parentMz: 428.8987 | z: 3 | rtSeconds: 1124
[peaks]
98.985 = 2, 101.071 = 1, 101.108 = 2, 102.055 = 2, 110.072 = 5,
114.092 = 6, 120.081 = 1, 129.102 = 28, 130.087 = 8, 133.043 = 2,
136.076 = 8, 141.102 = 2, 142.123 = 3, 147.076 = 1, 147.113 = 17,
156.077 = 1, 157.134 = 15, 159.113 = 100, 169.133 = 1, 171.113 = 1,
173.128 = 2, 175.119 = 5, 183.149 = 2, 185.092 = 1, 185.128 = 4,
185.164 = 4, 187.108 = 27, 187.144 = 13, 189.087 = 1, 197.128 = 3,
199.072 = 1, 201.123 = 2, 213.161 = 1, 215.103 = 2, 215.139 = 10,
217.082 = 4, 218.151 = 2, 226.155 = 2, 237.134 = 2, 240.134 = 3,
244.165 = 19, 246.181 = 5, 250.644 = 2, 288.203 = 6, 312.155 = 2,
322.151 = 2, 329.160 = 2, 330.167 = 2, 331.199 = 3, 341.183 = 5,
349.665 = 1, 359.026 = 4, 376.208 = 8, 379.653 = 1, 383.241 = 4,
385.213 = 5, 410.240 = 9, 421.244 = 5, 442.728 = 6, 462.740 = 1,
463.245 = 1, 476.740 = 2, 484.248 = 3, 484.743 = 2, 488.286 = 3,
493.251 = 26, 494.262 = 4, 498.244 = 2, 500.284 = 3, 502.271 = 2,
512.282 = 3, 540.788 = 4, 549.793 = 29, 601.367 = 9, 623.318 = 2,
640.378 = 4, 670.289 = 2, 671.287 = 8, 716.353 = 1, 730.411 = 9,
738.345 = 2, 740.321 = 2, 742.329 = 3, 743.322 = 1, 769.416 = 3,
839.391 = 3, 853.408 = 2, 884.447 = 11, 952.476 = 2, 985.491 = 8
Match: SVITDEKEHVK
P(correct): 0.99
Calculated mass: 1283.6721 Da | Precursor error: +1.7 ppm | Bonds covered: 9 of 10 | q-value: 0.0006 | Measured neutral mass: 1283.674 Da | Specificity: one end was not made by the enzyme | Residues the ladder does not order: S1-V2
Assigned peaks:
ion	m/z
a2	159.113
y9^2+	549.793
y1-H2O	129.102
b2	187.108
y8^2+	493.251
y1	147.113
internal IT-CO	187.144
y7	884.447
internal IT	215.139
y8	985.491
y6-H2O^2+	376.208
y1-NH3	130.087
y7^2+	442.728
Imm-H	110.072
y6^2+	385.213
y2	246.181
internal TD	217.082
y5	640.378
internal VI-CO	185.164
y3	383.241
y9-H2O^2+	540.788
y6	769.416
y8-H2O^2+	484.248
internal IT-H2O	197.128
y4	512.282
Imm-E	102.055
internal HV	237.134
internal ITD	330.167
Imm-K	101.108
internal ITD-H2O	312.155
internal TD-CO	189.087
internal VI	213.161
internal TD-H2O	199.072

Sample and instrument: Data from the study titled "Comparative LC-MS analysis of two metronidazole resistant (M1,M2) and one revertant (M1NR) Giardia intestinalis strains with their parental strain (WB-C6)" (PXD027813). Organism of origin: Giardia lamblia ATCC 50803. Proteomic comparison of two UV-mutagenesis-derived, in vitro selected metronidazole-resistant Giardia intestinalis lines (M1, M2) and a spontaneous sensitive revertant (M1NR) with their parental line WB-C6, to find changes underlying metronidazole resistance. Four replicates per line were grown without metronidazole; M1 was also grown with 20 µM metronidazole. Experimental condition: material: trophozoite cells; medium: TYI-S-33; strain: WB-C6; genotype: parental, metronidazole sensitive. Peptides were generated by digestion with trypsin. Spectra were recorded on Q Exactive Plus using HCD fragmentation.